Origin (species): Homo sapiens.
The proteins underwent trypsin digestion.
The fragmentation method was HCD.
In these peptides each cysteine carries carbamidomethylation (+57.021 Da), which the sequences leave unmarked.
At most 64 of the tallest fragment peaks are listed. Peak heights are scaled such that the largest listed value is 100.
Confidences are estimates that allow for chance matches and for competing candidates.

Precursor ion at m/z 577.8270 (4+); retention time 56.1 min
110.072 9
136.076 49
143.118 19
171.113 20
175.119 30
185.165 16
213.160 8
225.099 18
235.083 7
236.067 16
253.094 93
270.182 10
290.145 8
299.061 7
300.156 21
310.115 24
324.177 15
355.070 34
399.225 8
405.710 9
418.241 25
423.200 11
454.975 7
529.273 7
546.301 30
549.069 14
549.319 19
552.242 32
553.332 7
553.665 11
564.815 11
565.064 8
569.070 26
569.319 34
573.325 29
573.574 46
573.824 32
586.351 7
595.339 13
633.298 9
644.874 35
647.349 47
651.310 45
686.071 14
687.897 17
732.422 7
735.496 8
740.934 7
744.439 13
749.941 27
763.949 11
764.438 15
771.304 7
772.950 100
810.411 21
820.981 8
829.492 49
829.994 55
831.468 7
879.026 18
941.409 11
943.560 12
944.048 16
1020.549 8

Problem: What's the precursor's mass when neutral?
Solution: 2307.279 Da, obtained as 4 × (m/z − 1.00728).

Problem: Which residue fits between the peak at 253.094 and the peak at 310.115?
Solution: gap=57.021; residue=glycine (G); residue mass=57.021

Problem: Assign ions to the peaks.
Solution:
175.119  y1 +R
290.145  y2 +D
418.241  y3 +K
546.301  y4 +Q
647.349  y5 +T
324.177  y5(2+)
810.411  y6 +Y
405.710  y6(2+)
1020.549  y8 +PL
687.897  y11(2+) +VRV
744.439  y12(2+) +L
772.950  y13(2+) +G
829.492  y14(2+) +L
553.332  y14(3+)
879.026  y15(2+) +V
586.351  y15(3+)
686.071  y18(3+) +GLE
549.069  y19(4+) +H
253.094  b2 +DH
310.115  b3 +G
423.200  b4 +L
552.242  b5 +E
651.310  b6 +V
595.339  b11(2+)
644.874  b12(2+) +V
749.941  b14(2+) +PL
831.468  b15(2+) +Y
529.273  y4-17
763.949  y13-18(2+)
764.438  y13-17(2+)
820.981  y14-17(2+)
235.083  b2-18
633.298  b6-18
740.934  b14-18(2+)
225.099  a2
573.325  p-18(4+)
573.574  p-17(4+)
143.118  internal GL-28
171.113  internal GL
185.165  internal VL-28
213.160  internal VL
270.182  internal VLG
300.156  internal GLE
399.225  internal GLEV
110.072  immonium H
136.076  immonium Y
549.319  y19(4+)+i
553.665  y14(3+)+i
573.824  p-17(4+)+i
829.994  y14(2+)+i

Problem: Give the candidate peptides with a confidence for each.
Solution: DHGLEVLGLVRVPLYTQKDR
Assignment confidence: near certain, 99%